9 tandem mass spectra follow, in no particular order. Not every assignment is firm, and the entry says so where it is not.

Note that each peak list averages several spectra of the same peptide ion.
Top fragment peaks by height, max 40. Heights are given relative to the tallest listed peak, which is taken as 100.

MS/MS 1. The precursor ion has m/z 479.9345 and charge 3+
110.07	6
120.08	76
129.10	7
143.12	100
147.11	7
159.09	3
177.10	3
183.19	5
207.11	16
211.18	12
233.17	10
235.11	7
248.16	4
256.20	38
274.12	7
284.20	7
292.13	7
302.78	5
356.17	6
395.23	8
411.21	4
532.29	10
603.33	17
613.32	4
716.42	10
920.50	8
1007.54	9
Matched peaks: 110.07 imm. H | 120.08 imm. F | 129.10 y1-H2O | 143.12 a1 | 147.11 y1 | 207.11 int. FS-CO | 235.11 int. FS | 248.16 y2 | 256.20 a2 | 274.12 int. FSG-H2O | 284.20 b2 | 292.13 int. FSG | 356.17 int. AHF | 395.23 y3 | 532.29 y4 | 603.33 y5 | 716.42 y6 | 920.50 y8 | 1007.54 y9
Best hit: [Carbamidomethyl]-LIFSGFIAHFTK, firm, 99%
Mods: carbamidomethylation on the N-terminus; Formula: C71H104N16O16; Intensity explained: 88%

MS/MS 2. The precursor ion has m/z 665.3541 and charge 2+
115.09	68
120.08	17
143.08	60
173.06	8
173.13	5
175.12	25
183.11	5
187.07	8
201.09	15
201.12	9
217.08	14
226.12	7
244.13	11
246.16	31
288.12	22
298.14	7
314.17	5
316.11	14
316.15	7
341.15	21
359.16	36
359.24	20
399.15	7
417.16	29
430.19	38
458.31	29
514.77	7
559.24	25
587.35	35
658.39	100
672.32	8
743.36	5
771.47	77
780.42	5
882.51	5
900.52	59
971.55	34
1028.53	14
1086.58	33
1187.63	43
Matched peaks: 115.09 a1 | 143.08 b1 | 175.12 y1 | 187.07 int. DA | 201.09 int. AE | 217.08 int. TD | 226.12 b2-H2O | 244.13 b2 | 246.16 y2 | 288.12 int. TDA | 314.17 int. AEI | 316.11 int. DAE | 341.15 b3-H2O | 359.16 b3 | 359.24 y3 | 417.16 int. TDAE | 430.19 b4 | 458.31 y4 | 559.24 b5 | 587.35 y5 | 658.39 y6 | 672.32 b6 | 743.36 b7 | 771.47 y7 | 882.51 y8-H2O | 900.52 y8 | 971.55 y9 | 1086.58 y10 | 1187.63 y11
Best hit: [Carbamyl]-VTDAEIAEVLAR, firm, 99%
Mods: carbamylation on the N-terminus; Formula: C56H96N16O21; Intensity explained: 91%

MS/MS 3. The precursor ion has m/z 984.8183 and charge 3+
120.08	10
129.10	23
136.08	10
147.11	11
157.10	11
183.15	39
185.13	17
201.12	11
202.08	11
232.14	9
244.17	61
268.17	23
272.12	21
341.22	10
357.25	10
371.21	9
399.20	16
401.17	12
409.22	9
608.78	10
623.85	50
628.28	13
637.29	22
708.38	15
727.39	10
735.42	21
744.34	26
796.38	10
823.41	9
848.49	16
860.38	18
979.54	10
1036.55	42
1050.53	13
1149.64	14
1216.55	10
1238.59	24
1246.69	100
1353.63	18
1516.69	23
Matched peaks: 129.10 y1-H2O | 136.08 imm. Y | 147.11 y1 | 157.10 int. GV | 201.12 int. IS | 202.08 b2 | 244.17 y2 | 268.17 int. PLG | 272.12 int. GVD | 341.22 int. LNL | 357.25 y3 | 399.20 int. PLGM | 401.17 int. NLE[Carboxy] | 623.85 y11²⁺ | 848.49 y7 | 1036.55 y9 | 1149.64 y10 | 1246.69 y11
Best hit: NSVETM[Oxidation]MLNLE[Carboxy]GVDIPLGMISQYLPK, speculative, 30%; else NSVE[Carboxy]TMM[Oxidation]LNLEGVDIPLGMISQYLPK, speculative, 30%; else NSVETMM[Oxidation]LNLE[Carboxy]GVDIPLGMISQYLPK, speculative, 30%

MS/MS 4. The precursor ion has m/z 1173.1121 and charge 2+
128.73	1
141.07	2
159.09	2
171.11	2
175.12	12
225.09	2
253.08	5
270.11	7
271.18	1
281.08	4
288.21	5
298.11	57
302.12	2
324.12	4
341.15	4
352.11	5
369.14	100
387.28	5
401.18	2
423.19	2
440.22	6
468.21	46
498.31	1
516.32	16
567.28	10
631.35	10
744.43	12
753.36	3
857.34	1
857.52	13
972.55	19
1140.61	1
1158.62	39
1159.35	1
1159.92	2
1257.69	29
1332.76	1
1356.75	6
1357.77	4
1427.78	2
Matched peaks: 159.09 imm. W | 175.12 y1 | 271.18 y2-NH3 | 288.21 y2 | 387.28 y3 | 401.18 int. VWD | 498.31 y4-H2O | 516.32 y4 | 631.35 y5 | 744.43 y6 | 857.52 y7 | 972.55 y8 | 1140.61 y9-H2O | 1158.62 y9 | 1257.69 y10 | 1356.75 y11 | 1357.77 y11 13C
Best hit: KM[Oxidation]VEREEAVVWDILDEVIR, firm, 99%
Mods: oxidation on M2; Formula: C103H169N27O33S; Intensity explained: 40%

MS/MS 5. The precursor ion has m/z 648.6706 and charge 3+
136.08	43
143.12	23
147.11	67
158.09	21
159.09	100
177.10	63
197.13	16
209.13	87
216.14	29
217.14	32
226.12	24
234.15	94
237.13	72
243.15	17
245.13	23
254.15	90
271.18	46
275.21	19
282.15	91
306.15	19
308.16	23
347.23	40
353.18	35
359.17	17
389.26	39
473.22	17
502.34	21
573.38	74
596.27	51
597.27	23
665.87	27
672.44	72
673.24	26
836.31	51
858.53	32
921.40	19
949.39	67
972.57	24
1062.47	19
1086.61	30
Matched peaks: 147.11 y1 | 158.09 a1 | 159.09 imm. W | 217.14 int. PF-CO | 243.15 int. NK | 245.13 int. PF | 271.18 a2 | 275.21 y2 | 282.15 b2-NH3 | 353.18 b3-NH3 | 359.17 int. PFN | 389.26 y3 | 473.22 int. PFNN | 502.34 y4 | 573.38 y5 | 596.27 b5-H2O | 597.27 b5-H2O 13C | 665.87 y11²⁺ | 672.44 y6 | 858.53 y7 | 972.57 y8 | 1086.61 y9
Best hit: [Carbamidomethyl]-QLAEDPFNNWVALNKK, good, 95%
Mods: carbamidomethylation on the N-terminus; Formula: C88H134N24O26; Intensity explained: 52%

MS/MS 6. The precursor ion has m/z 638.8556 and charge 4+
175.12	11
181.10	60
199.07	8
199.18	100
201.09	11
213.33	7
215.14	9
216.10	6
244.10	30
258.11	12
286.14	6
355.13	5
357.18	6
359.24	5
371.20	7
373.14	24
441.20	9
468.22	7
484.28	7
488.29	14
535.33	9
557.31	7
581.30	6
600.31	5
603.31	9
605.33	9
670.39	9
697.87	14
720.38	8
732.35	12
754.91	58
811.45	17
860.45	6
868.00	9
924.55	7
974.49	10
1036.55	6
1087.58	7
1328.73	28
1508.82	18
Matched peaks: 175.12 y1 | 199.18 a2 | 244.10 int. DGA | 258.11 int. GAE | 286.14 int. IDG | 357.18 int. IDGA | 359.24 y3 | 371.20 int. GAEL | 373.14 int. DGAE | 488.29 y4 | 581.30 b6-H2O | 603.31 y5 | 732.35 y6 | 860.45 y7 | 974.49 y8 | 1087.58 y9
Best hit: IIDGAELLIPM[Oxidation]A[Trimethyl]GLINKEDELAR, good, 90%
Mods: oxidation on M11 and trimethylation on A12; Formula: C113H194N28O36S; Intensity explained: 44%

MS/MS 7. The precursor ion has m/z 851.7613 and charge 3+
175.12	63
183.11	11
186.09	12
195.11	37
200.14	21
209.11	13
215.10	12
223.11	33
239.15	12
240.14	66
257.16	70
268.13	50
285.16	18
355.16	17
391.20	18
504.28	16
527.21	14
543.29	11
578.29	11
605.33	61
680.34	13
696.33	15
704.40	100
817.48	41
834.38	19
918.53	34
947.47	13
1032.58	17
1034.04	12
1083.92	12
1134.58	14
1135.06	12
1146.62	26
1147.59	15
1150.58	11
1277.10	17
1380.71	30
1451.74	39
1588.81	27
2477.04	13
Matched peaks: 175.12 y1 | 209.11 int. AH | 268.13 b2-H2O | 355.16 b3-H2O | 391.20 y3 | 504.28 y4 | 527.21 b5-H2O | 578.29 b11-H2O²⁺ | 605.33 y5 | 704.40 y6 | 817.48 y7 | 834.38 b8-H2O | 918.53 y8 | 947.47 b9-H2O | 1032.58 y9 | 1134.58 y21²⁺ | 1146.62 y10 | 1380.71 y12 | 1451.74 y13 | 1588.81 y14
Best hit: [Carboxymethyl]-QVSDGVAHIHASFNNTIVTITDR, firm, 99%
Mods: carboxymethylation on the N-terminus; Formula: C109H173N33O38; Intensity explained: 60%

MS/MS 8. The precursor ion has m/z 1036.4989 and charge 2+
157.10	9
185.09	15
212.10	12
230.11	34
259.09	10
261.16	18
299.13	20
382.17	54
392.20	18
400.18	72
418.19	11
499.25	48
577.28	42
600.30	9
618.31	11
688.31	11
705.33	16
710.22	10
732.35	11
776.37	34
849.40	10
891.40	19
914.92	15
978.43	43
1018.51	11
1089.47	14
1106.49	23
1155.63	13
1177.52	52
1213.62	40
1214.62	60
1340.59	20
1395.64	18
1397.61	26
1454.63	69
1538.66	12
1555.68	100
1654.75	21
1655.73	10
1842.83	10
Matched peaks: 230.11 a3 | 849.40 b14²⁺ | 914.92 b15²⁺ | 1395.64 y11
Best hit: GEAYKKPDHYEEIHMPK, tentative, 60%

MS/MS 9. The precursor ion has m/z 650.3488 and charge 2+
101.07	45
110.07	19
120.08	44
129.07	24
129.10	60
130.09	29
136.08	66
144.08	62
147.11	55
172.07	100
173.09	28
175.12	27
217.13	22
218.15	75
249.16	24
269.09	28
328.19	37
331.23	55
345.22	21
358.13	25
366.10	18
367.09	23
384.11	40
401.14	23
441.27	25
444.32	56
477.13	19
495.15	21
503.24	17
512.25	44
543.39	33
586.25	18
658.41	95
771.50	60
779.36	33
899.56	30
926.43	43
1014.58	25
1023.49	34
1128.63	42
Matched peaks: 101.07 imm. Q | 129.10 y1-H2O | 130.09 y1-NH3 | 144.08 a1 | 147.11 y1 | 172.07 b1 | 218.15 y2 | 269.09 b2-NH3 | 328.19 int. IDV | 331.23 y3 | 358.13 int. NDQ | 384.11 b3-NH3 | 401.14 b3 | 441.27 int. IDVL | 444.32 y4 | 543.39 y5 | 658.41 y6 | 771.50 y7 | 899.56 y8 | 1014.58 y9 | 1128.63 y10
Best hit: [Carbamyl]-QNDQIDVLLAK, firm, 99%
Mods: carbamylation on the N-terminus; Formula: C55H94N16O20; Intensity explained: 65%

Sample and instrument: This sample is of Escherichia coli origin. MS2 fragmentation method: HCD.